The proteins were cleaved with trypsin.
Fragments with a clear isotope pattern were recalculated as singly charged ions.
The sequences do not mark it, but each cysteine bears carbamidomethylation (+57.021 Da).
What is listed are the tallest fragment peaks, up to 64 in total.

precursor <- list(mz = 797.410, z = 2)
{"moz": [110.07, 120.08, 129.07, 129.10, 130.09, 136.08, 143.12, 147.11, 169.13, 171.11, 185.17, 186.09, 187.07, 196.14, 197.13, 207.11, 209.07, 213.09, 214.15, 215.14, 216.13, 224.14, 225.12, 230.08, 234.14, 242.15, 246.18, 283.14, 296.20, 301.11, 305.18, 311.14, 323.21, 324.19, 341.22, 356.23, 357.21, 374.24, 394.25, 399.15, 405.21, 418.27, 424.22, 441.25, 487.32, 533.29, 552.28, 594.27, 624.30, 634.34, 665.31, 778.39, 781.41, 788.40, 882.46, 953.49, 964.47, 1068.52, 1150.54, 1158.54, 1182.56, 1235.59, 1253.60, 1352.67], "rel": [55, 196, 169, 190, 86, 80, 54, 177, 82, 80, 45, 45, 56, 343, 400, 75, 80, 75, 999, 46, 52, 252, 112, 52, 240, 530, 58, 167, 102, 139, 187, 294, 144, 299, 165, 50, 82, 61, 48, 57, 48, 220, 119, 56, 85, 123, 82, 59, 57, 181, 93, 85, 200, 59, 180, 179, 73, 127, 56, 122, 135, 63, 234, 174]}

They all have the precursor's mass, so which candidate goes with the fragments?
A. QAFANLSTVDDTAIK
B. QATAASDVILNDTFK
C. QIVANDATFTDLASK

Answer: C
Count the b and y ions that match: 1 for A, 2 for B and 15 for C.

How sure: 0.99
Peak assignments:
120.08 → imm F
129.10 → y1-18
130.09 → y1-17
143.12 → internal VA-28
147.11 → y1
171.11 → internal VA
186.09 → internal AN
187.07 → internal DA
214.15 → a2
216.13 → y2-18
224.14 → b2-18
225.12 → b2-17
230.08 → internal ND
234.14 → y2
242.15 → b2
301.11 → internal AND
305.18 → y3
323.21 → b3-18
324.19 → b3-17
341.22 → b3
394.25 → b4-18
418.27 → y4
533.29 → y5
624.30 → b6-17
634.34 → y6
781.41 → y7
788.40 → parent-18^2
882.46 → y8
953.49 → y9
1068.52 → y10
1158.54 → b11-18
1182.56 → y11
1235.59 → y12-18
1253.60 → y12
1352.67 → y13